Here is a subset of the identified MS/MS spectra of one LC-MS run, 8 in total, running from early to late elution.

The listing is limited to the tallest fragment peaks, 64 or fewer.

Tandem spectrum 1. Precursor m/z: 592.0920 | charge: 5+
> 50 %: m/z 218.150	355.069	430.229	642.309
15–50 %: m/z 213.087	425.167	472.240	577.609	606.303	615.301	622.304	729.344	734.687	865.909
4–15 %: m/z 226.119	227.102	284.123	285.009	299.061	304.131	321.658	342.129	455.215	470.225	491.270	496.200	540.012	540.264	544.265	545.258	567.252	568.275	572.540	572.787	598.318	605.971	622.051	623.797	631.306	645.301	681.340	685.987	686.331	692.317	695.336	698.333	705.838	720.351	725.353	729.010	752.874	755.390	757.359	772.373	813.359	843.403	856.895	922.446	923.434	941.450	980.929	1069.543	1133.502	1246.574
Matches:
1. KIDDPEDKKPEDWDKPQHIPDPDAK (prob. 0.90)
Formula: C130H198N34O45
Matched intensity: 56%
Bonds covered: 11 of 24
Assigned peaks:
ion	m/z
int. DP	213.087
y2	218.150
int. PQ	226.119
int. PE	227.102
int. PDA	284.123
y6 2+	321.658
int. DPE	342.129
int. PDPD	425.167
y4	430.229
b4-NH3	455.215
int. PEDK	470.225
b4	472.240
int. KPQH	491.270
int. PDPDA	496.200
y5	545.258
int. PEDKK	598.318
y6	642.309
b6	698.333
b12 2+	705.838
b18 3+	734.687
y7	755.390
b19 3+	772.373
b7	813.359
b8-H2O	923.434
b8	941.450
b9	1069.543

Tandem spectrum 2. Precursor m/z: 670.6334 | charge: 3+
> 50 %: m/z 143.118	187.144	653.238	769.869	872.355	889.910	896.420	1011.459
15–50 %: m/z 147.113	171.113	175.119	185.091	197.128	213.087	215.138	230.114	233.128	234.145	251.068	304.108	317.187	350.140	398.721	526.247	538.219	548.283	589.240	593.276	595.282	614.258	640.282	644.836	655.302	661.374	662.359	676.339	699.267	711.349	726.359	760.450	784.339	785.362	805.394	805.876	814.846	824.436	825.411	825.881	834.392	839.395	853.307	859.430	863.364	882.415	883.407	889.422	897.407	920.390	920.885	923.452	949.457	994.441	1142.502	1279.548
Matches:
1. GIPDGYEHMNGYGSHTFK (prob. 0.90)
Formula: C89H124N24O28S
Matched intensity: 16%
Bonds covered: 5 of 17
Assigned peaks:
ion	m/z
a2	143.118
y1	147.113
b2	171.113
y6	676.339
y7	839.395
y8	896.420
y16 2+	920.390
y16 2+ 13C	920.885

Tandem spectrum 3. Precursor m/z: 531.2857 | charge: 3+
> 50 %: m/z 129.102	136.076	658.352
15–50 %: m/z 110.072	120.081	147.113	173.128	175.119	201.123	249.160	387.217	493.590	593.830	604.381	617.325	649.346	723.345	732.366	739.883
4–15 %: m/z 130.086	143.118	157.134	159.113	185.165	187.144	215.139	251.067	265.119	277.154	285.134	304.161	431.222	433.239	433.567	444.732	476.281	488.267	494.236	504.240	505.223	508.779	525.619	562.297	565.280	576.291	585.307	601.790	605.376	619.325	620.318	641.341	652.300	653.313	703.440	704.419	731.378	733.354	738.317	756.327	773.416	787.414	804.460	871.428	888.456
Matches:
1. LYEGLKDLAEERR (prob. 0.99)
Formula: C69H114N20O23
Matched intensity: 40%
Bonds covered: 7 of 12
Assigned peaks:
ion	m/z
Y immonium	136.076
y1	175.119
a2	249.160
b2	277.154
y6 2+	387.217
y7 2+	444.732
y12 3+	493.590
y8 2+	508.779
y10 2+	593.830
y11-H2O 2+	649.346
y11 2+	658.352
y12-NH3 2+	731.378
y12 2+	739.883
y7-NH3	871.428
y7	888.456

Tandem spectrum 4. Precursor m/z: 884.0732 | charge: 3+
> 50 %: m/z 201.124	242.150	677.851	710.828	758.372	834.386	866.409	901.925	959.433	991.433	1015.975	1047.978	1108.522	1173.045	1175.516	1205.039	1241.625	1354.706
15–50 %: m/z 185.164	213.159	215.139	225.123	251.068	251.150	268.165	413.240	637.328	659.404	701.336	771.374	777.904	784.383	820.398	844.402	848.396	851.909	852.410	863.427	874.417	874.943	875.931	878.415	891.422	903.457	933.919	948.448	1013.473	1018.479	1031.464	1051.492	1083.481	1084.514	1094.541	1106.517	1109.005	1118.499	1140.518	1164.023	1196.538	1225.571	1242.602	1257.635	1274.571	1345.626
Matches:
1. LQENAIDAM[+15.9949]LDLC[+57.0215]EDEDNTIRR (prob. 0.90)
Formula: C106H176N32O43S2
Matched intensity: 39%
Bonds covered: 9 of 21
Assigned peaks:
ion	m/z
b2-NH3	225.123
b2	242.150
y11 2+	710.828
b7	784.383
y15-CH4SO 2+	901.925
y7	903.457
y15 2+	933.919
y16-CH4SO 2+	959.433
y16 2+	991.433
y17-CH4SO 2+	1015.975
y8	1018.479
y17 2+	1047.978
y18-CH4SO 2+	1051.492
y18 2+	1083.481
y19-CH4SO 2+	1108.522
y19 2+	1140.518
y20-CH4SO 2+	1173.045
y20-NH3 2+	1196.538
y20 2+	1205.039

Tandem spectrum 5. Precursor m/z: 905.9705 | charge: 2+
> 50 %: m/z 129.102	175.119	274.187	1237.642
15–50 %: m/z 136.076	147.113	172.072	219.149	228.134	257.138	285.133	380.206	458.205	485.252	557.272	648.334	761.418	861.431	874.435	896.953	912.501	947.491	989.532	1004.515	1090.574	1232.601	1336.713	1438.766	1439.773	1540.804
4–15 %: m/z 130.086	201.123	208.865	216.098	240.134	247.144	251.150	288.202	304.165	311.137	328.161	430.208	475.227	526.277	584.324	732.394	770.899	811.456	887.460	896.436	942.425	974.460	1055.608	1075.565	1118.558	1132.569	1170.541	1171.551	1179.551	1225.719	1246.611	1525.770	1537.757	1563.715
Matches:
1. GNVGFVFTKEELTDVR (prob. 0.99)
Formula: C81H127N21O26
Matched intensity: 39%
Bonds covered: 11 of 15
Assigned peaks:
ion	m/z
b2	172.072
y1	175.119
y2	274.187
int. VGF	304.165
b4-NH3	311.137
b4	328.161
b5-NH3	458.205
b5	475.227
b6-NH3	557.272
y6	732.394
y13 2+	770.899
y7	861.431
precursor-H2O 2+	896.953
y8	989.532
y9	1090.574
y10	1237.642
y11	1336.713
b14	1537.757
y13	1540.804

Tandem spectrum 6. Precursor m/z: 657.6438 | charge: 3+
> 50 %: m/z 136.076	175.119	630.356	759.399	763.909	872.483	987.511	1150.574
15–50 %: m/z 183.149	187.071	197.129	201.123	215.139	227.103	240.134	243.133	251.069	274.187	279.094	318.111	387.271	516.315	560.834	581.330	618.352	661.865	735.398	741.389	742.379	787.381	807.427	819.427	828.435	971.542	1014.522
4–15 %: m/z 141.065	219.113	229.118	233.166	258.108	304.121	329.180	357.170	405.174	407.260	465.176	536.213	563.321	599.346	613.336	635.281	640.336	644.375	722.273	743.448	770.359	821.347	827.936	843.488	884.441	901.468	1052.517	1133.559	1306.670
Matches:
1. ADMFAEGVYDLENEIVR (prob. 0.99)
Formula: C86H131N21O30S
Matched intensity: 54%
Bonds covered: 14 of 16
Assigned peaks:
ion	m/z
Y immonium	136.076
y1	175.119
b2	187.071
int. DL-CO	201.123
int. LE-CO	215.139
int. FA	219.113
int. DL	229.118
int. LE	243.133
int. AEG	258.108
y2	274.187
b3	318.111
y3	387.271
int. FAEG	405.174
b4	465.176
y4	516.315
b5	536.213
y5-NH3	613.336
y5	630.356
y6-H2O	741.389
y6-NH3	742.379
y6	759.399
b8	821.347
y7	872.483
y8	987.511
y9	1150.574
y11	1306.670

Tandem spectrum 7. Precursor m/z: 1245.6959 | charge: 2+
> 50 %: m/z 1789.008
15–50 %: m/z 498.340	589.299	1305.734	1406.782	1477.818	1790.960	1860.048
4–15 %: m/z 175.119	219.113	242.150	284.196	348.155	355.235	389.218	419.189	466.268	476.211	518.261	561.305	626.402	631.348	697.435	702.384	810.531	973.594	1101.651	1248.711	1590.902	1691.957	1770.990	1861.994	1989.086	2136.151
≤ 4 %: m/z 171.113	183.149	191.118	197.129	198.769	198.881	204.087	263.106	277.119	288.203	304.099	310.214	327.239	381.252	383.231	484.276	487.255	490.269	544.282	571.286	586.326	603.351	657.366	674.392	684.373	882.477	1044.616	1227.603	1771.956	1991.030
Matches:
1. IGIAFEAPTIATGFGAYLAQPILR (prob. 0.99)
Formula: C118H184N28O31
Matched intensity: 74%
Bonds covered: 21 of 23
Assigned peaks:
ion	m/z
b2	171.113
y1	175.119
int. AF-CO	191.118
int. AF	219.113
int. GIA	242.150
int. FE	277.119
b3	284.196
y2	288.203
a4	327.239
int. AFE	348.155
b4	355.235
int. APTI	383.231
int. GIAF	389.218
int. PTIAT	484.276
y4	498.340
a6	603.351
y5	626.402
b6	631.348
a7	674.392
b7-H2O	684.373
y6	697.435
b7	702.384
y7	810.531
b9-H2O	882.477
y8	973.594
y9	1044.616
y10	1101.651
y11	1248.711
y12	1305.734
y13	1406.782
y14	1477.818
y15	1590.902
y16	1691.957
y17-H2O	1770.990
y17	1789.008
y18	1860.048
y19	1989.086
y20	2136.151

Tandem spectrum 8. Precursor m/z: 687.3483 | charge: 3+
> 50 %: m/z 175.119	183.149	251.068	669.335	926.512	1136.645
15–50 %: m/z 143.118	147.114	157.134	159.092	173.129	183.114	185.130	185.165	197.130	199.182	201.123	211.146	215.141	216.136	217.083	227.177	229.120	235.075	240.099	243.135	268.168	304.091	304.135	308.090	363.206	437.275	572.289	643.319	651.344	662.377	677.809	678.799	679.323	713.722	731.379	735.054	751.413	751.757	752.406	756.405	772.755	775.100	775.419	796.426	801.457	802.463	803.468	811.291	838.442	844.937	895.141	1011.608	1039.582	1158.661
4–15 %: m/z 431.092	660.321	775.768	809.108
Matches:
1. QM[+15.9949]DSEGFIPIGLIASFYR (prob. 0.90)
Formula: C94H142N22O28S
Matched intensity: 18%
Bonds covered: 8 of 17
Assigned peaks:
ion	m/z
y1	175.119
y4	572.289
y5	643.319
y6	756.405
b7	811.291
y8	926.512
y9	1039.582
y10	1136.645

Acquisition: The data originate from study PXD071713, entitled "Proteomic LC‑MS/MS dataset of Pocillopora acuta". The sample is from Pocillopora acuta. The study asks which coral proteins change at the onset of metamorphosis, from swimming planula to the metamorphosis-committed settler (stage 4). Pools of larvae from distinct brooding Pocillopora acuta parent colonies were sampled at both stages to consider maternal carry-over effects. Sample conditions: material: whole larvae (pool of 10); time: stage 4 settler. The peptides come from proteins digested with trypsin. The fragmentation method was HCD, and the measurements were made on Q Exactive HF.